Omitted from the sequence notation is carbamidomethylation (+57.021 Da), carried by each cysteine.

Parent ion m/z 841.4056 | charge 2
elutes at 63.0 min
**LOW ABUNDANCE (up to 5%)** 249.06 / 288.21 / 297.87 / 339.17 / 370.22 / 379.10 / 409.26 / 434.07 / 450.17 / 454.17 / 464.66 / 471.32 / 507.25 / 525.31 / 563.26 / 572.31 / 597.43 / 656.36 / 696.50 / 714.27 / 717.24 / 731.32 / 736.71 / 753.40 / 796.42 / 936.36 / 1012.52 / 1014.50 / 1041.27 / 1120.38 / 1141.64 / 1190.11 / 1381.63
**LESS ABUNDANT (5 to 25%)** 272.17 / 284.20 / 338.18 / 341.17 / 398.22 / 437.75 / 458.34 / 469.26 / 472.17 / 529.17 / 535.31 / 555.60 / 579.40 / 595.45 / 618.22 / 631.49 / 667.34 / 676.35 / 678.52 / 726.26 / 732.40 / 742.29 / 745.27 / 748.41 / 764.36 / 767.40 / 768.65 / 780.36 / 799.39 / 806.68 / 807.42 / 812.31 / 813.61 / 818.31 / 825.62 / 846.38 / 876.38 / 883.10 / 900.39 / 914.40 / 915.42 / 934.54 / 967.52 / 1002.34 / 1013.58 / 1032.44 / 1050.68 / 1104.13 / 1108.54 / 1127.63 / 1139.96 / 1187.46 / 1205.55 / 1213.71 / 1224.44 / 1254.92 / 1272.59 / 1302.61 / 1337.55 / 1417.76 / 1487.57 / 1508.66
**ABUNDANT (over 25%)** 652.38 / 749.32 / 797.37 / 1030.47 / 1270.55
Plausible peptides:
* AIVQGPDSDM(+15.99)PPPGER - 99%
Modified residues: oxidation on M10 | Molecular formula: C70H112N20O26S | Precursor error: +11.2 ppm | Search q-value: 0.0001 | Residues the ladder does not order: A1-I2, P6-S8, P13-R16
Ions assigned:
m/z 284.20: b_3
m/z 458.34: y_4
m/z 469.26: b_5
m/z 652.38: y_6
m/z 749.32: y_14^2+
m/z 797.37: y_15-H2O^2+
m/z 799.39: y_7
m/z 914.40: y_8
m/z 1012.52: b_10-H2O
m/z 1030.47: b_10
m/z 1127.63: b_11
m/z 1224.44: b_12
m/z 1270.55: y_12
m/z 1381.63: y_13-NH3

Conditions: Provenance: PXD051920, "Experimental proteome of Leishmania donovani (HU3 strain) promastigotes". In terms of species, the sample is from Leishmania donovani. Sample conditions: strain: HU3; material: promastigote cells; time: mid-logarithmic growth phase; medium: RPMI with 10% fetal bovine serum and hemin. The protease here was trypsin. Acquisition was done on LTQ Orbitrap Velos. The fragment scans are low resolution (about ±0.5 m/z).